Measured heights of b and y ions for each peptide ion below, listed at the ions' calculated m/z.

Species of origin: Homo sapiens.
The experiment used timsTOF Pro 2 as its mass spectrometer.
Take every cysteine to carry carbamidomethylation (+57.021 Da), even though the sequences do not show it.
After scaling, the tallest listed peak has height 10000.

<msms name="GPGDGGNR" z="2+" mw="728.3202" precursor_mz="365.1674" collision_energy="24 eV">
<mz_values>212.1030 327.1299 346.1833 384.1514 403.2048 518.2318 575.2532 672.3060</mz_values>
<intensity_values>1080 284 682 1278 3779 2301 10000 710</intensity_values>
<annotation>"b3" "b4" "y3" "b5" "y4" "y5" "y6" "y7"</annotation>
</msms>

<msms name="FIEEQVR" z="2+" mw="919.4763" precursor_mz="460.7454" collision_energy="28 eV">
<mz_values>261.1598 274.1874 390.2024 402.2459 519.2449 531.2885 647.3035 660.3311 773.4152</mz_values>
<intensity_values>1030 450 656 1423 506 3220 787 10000 2041</intensity_values>
<annotation>"b2" "y2" "b3" "y3" "b4" "y4" "b5" "y5" "y6"</annotation>
</msms>

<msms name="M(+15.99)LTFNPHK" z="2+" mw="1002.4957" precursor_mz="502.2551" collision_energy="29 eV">
<mz_values>261.1267 284.1717 362.1744 381.2245 495.2674 623.2858 642.3358 743.3835 856.4676 857.3975</mz_values>
<intensity_values>2413 2932 3535 6895 862 4482 6982 10000 3362 2413</intensity_values>
<annotation>"b2" "y2" "b3" "y3" "y4" "b5" "y5" "y6" "y7" "b7"</annotation>
</msms>